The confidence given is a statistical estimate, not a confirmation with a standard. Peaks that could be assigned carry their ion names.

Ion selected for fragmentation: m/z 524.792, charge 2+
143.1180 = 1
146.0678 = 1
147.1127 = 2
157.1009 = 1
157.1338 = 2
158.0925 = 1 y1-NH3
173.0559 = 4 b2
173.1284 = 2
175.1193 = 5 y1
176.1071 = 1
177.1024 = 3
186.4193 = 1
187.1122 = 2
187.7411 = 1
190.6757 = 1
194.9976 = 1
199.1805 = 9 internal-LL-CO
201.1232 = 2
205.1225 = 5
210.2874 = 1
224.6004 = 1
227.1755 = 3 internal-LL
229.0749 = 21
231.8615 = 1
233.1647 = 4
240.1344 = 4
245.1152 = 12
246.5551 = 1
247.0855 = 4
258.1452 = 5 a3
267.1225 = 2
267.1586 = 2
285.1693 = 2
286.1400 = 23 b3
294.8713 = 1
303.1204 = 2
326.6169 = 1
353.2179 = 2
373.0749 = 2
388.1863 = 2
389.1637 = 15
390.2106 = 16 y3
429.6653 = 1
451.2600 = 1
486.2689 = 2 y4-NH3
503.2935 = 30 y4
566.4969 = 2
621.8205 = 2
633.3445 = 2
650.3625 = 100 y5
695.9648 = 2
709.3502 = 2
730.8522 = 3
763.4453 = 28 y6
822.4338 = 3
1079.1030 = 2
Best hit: GDLLFLTNR (prob. 0.99)
Modified residues: none | Calculated mass: 1047.5713 Da | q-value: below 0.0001 | Protein: Signal peptidase complex catalytic subunit SEC11A (Sec11a, Q9R0P6) | Organism: Mus musculus | Observed mass: 1047.569 Da

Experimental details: The specimen is from Mus musculus. The sample: material: RNA pull-down eluate from differentiated neuronal cell lysate; extract: desthiobiotinylated RNA affinity purification. The peptides come from proteins digested with trypsin. For these measurements the instrument was Q Exactive HF. Charge deconvolution was applied to those fragments whose charge was readable.